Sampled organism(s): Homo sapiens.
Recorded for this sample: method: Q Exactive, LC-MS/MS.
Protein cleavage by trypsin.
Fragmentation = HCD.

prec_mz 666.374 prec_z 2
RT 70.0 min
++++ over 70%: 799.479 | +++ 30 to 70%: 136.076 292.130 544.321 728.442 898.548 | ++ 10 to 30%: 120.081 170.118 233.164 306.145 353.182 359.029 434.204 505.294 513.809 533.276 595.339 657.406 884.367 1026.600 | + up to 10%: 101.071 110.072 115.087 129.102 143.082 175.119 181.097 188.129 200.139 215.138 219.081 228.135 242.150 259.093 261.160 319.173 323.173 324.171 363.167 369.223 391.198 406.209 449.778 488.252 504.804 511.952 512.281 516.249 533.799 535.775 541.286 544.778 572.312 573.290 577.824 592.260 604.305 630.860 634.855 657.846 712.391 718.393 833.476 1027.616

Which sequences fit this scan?
  AAYQVAALPKGSR (prob. 0.99)

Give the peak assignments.
101.071 (imm(Q)); 115.087 (a2); 136.076 (imm(Y)); 143.082 (b2); 175.119 (y1); 200.139 (int(QV-CO)); 228.135 (int(QV)); 242.150 (int(VAA)); 292.130 (int(YQ)); 306.145 (b3); 319.173 (y3); 363.167 (int(AYQ)); 391.198 (int(YQV)); 406.209 (a4); 434.204 (b4); 449.778 (y9^2); 504.804 (y10-H2O^2); 505.294 (y10-NH3^2); 513.809 (y10^2); 516.249 (b5-NH3); 533.276 (b5); 544.321 (y5); 595.339 (y11^2); 604.305 (b6); 630.860 (y12^2); 657.406 (y6); 728.442 (y7); 799.479 (y8); 898.548 (y9); 1026.600 (y10)